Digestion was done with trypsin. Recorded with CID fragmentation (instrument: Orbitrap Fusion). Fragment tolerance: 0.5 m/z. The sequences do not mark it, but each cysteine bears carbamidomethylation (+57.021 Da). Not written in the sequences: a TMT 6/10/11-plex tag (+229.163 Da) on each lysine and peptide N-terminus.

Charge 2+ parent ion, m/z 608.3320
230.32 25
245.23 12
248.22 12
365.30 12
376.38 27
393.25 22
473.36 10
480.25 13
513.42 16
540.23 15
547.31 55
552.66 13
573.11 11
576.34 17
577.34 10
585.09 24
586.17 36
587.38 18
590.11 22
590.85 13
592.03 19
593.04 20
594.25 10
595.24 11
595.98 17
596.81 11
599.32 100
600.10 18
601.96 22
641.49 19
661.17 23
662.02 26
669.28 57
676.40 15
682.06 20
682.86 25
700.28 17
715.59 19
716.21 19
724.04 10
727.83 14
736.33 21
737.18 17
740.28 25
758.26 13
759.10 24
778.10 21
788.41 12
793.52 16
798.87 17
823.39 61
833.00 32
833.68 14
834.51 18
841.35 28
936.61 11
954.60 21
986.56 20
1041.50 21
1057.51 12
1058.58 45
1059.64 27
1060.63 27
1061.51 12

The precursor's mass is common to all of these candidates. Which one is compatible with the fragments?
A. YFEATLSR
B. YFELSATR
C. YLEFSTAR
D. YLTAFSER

YFEATLSR, candidate A.

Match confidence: very high, 99%
Peaks accounted for:
mz,ion
547.31,y5
676.40,y6 +E
823.39,y7 +F
393.25,b1 +Y
540.23,b2 +F
669.28,b3 +E
740.28,b4 +A
841.35,b5 +T
954.60,b6 +L
1041.50,b7 +S
365.30,a1
599.32,prec-H2O++